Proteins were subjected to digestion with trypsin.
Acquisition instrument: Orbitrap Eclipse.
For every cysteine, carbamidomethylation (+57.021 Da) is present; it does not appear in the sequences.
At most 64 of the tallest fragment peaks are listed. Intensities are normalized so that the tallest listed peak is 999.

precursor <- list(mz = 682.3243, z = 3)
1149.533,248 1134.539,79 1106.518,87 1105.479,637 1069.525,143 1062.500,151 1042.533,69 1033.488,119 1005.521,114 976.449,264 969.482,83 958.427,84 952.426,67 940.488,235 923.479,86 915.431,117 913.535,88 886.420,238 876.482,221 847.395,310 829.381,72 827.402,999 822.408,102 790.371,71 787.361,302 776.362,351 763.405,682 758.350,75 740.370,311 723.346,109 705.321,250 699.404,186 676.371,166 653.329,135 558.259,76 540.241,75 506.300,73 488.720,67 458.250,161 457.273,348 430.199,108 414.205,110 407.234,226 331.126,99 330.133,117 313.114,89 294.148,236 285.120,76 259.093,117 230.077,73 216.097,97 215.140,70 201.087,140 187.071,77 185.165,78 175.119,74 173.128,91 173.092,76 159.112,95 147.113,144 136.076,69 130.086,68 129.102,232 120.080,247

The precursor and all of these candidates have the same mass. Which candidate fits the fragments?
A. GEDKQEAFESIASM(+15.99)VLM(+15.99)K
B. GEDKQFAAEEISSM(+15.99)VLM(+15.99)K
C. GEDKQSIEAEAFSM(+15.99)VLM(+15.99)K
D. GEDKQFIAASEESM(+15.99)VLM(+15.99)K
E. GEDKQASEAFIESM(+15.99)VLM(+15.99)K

B fits best.

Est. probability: 99%
Marked peaks:
mz,ion
120.080,immonium F
129.102,y1-H2O
130.086,y1-NH3
147.113,y1
173.092,internal AE-CO
187.071,b2
201.087,internal AE
259.093,internal EE
294.148,y2
330.133,internal AEE
407.234,y3
414.205,y7 2+
430.199,b4
488.720,b9 2+
506.300,y4
540.241,b5-H2O
558.259,b5
653.329,y5
676.371,y6-CH4SO
705.321,b6
723.346,y6-NH3
740.370,y6
758.350,b7-H2O
763.405,y7-CH4SO
776.362,b7
827.402,y7
829.381,b8-H2O
847.395,b8
876.482,y8-CH4SO
940.488,y8
958.427,b9-H2O
976.449,b9
1069.525,y9
1105.479,b10
Probable second peptide in the scan: NTSFQDDVPWR (2+, m/z 682.82): y1 175.119, b2 216.097, y3 458.250, y7 915.431, y8 1062.500, y9 1149.533